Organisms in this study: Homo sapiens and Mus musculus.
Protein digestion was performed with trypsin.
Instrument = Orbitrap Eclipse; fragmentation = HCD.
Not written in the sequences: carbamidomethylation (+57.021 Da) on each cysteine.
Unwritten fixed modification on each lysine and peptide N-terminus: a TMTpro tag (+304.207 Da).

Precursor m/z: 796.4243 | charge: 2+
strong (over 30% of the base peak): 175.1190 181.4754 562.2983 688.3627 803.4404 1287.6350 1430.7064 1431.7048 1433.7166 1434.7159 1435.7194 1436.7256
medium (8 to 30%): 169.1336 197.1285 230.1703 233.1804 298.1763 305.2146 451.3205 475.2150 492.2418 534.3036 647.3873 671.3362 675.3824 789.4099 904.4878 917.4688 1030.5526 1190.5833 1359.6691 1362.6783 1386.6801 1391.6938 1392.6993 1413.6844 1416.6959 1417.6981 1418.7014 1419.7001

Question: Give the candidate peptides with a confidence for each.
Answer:
1. PCLQTPVTSER, 0.99

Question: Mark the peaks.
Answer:
175.1190	y1
492.2418	y4
688.3627	y6
789.4099	y7
917.4688	y8
1030.5526	y9
1190.5833	y10
562.2983	b2
675.3824	b3
803.4404	b4
904.4878	b5
475.2150	y4-17
671.3362	y6-17
534.3036	a2
647.3873	a3
298.1763	int(TPV)
305.2146	tag ion

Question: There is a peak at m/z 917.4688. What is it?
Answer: m/z 917.4688, ion y8, the last 8 residues (QTPVTSER), charge 1+.

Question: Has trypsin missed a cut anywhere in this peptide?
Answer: No missed sites.

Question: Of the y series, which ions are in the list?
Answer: y1, y4, y6, y7, y8, y9 and y10.